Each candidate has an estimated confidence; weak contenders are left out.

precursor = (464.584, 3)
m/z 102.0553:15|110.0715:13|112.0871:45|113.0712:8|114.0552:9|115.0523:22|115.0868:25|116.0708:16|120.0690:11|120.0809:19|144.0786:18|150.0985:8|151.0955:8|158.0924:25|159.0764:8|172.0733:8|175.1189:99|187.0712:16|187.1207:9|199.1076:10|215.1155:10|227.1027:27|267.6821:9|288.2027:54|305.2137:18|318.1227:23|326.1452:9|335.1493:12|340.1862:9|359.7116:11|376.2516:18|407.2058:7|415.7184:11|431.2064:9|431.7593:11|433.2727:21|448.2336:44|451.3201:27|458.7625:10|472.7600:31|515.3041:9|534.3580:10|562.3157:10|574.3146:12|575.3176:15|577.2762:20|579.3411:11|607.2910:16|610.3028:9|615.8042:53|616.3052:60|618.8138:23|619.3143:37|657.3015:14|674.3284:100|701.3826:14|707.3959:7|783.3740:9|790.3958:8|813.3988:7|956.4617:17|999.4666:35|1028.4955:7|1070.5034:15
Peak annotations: y5 674.33, y1 175.12, immonium R-NH3 112.09, y3 448.23, y8-NH3 999.47, b6++ 472.76, y1-NH3 158.09, y2-NH3 318.12, b2 433.27, y4 577.28, cleaved tag 305.21, b1 376.25, immonium E 102.06, y5-NH3 657.30, y2 335.15, b4++ 359.71, y6++ 415.72, b3 562.32, int. PEL 340.19, y3-NH3 431.21, y6-NH3++ 407.21, y6-NH3 813.40
Matches:
* [TMTpro]-AGERPELC[Carbamidomethyl]R - 99%
PTMs: a TMTpro tag on the N-terminus and carbamidomethylation on C8; Calculated mass: 1390.7312 Da; Intensity explained: 46%; Bond coverage: 8 of 8; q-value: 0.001; Taxon: Homo sapiens; Observed mass: 1390.730 Da; Stretches of unproven order: none

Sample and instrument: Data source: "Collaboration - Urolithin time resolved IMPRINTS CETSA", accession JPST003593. Derived from Homo sapiens. Time-resolved IMPRINTS-CETSA was used to profile changes in protein thermal stability and abundance in HEK293 cells treated with urolithin. Cells from three biological replicates treated with DMSO or urolithin for 30 min, 2 h, 6 h and 12 h were heated and multiplexed with TMT16 labels, and each multiplex was fractionated before LC-MS. Recorded for this sample: strain: HEK293; material: cells; fraction: 2. Proteolysis: trypsin. Tandem mass spectra were obtained on Q Exactive by means of HCD fragmentation.